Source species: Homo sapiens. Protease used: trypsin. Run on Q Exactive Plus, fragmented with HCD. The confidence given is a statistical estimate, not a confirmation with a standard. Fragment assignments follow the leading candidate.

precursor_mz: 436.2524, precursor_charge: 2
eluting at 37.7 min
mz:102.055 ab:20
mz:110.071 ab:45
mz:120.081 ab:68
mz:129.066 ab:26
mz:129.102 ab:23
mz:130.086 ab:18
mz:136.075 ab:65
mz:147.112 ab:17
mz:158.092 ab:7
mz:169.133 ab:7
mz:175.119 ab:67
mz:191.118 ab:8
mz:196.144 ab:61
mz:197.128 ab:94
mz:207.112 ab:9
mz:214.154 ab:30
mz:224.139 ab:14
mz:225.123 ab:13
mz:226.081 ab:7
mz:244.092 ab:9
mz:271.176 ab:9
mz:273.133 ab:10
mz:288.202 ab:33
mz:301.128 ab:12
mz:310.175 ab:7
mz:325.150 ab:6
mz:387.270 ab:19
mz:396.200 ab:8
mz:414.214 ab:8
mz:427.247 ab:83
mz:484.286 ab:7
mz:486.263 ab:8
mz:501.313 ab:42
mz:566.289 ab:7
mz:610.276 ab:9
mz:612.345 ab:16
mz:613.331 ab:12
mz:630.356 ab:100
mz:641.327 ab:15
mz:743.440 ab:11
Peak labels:
175.119  y1 +R
288.202  y2 +L
387.270  y3 +V
501.313  y4 +N
630.356  y5 +E
743.440  y6 +I
158.092  y1-NH3
271.176  y2-NH3
484.286  y4-NH3
612.345  y5-H2O
613.331  y5-NH3
224.139  b2-H2O
225.123  b2-NH3
566.289  b5-H2O
214.154  a2
427.247  precursor-H2O++
226.081  int EN-H2O
244.092  int EN
102.055  immonium E
Proposed peptide: QIENVLR (confidence 99%)
Formula: C37H66N12O12; Bonds covered: 6 of 6; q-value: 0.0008; Protein: Eukaryotic translation initiation factor 2 subunit 2 (EIF2S2, P20042); Position in protein: 266-272; Observed mass: 870.490 Da